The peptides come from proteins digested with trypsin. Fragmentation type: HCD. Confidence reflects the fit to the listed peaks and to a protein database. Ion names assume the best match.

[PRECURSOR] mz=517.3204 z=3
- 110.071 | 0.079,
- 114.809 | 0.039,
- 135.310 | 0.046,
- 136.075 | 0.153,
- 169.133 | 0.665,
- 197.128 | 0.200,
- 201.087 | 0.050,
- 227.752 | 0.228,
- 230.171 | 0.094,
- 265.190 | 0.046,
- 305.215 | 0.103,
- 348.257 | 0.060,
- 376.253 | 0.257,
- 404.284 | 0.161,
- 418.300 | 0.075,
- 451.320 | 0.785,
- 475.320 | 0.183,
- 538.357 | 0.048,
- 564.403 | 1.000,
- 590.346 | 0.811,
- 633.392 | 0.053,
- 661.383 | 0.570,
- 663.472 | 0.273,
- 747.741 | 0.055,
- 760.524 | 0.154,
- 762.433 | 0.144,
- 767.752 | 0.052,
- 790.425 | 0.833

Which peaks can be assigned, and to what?
y2 564.403, b5 790.425, b3 590.346, y1 451.320, int. PV-CO 169.133, b4 661.383, y3 663.472, b1 376.253, int. PV 197.128, b2 475.320, y4 760.524, a5 762.433, intact tag 305.215, a1 348.257, a4 633.392, int. AE 201.087

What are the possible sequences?
(tmtpro)-AVDAEPVLK(tmtpro)
Reliability: 99%

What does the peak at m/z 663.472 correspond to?
The peak at m/z 663.472 comes from y3, that is, the last 3 residues (VLK), charge 1+.